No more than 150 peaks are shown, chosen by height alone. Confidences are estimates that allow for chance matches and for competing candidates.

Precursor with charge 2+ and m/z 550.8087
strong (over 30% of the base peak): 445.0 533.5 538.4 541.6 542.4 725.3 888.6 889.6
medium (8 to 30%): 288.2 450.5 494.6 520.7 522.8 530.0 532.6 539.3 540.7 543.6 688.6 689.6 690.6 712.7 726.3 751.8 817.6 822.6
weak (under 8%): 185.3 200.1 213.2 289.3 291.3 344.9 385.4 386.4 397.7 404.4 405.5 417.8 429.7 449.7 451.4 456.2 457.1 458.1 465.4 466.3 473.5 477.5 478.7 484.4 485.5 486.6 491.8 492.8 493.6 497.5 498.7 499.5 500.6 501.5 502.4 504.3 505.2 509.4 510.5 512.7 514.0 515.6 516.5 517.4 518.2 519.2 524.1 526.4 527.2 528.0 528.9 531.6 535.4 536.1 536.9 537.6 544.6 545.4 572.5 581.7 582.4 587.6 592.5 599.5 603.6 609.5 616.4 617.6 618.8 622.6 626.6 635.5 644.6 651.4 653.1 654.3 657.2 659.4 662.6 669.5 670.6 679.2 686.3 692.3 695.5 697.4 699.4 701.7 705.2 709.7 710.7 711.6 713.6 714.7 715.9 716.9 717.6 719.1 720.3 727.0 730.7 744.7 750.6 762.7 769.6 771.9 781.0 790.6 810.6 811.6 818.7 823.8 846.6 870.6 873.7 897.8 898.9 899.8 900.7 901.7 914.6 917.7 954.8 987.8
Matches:
#1 IVAEHFLSGK (prob. 95%)
Calculated monoisotopic mass: 1099.6026 Da
Precursor mass error: +0.2 ppm
Intensity explained: 26%
Measured neutral mass: 1099.603 Da
Fragment assignments: b2 213.2 | y3 291.3 | y4 404.4 | y8²⁺ 445.0 | y9²⁺ 494.6 | p-H2O²⁺ 541.6 | y6 688.6 | b6 697.4 | b7 810.6 | b7 13C 811.6 | y7 817.6 | y7 13C 818.7 | y8 888.6 | y8 13C 889.6

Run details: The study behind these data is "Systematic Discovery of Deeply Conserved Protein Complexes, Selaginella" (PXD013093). Sample origin: Selaginella moellendorffii. The sample: run type: fraction series; material: green tissue; extract: native protein extract, size exclusion chromatography; fraction: SEC fraction 23. The sample was digested using trypsin. The instrument in this experiment was Orbitrap Fusion Lumos. Fragment m/z values are accurate only to about 0.5.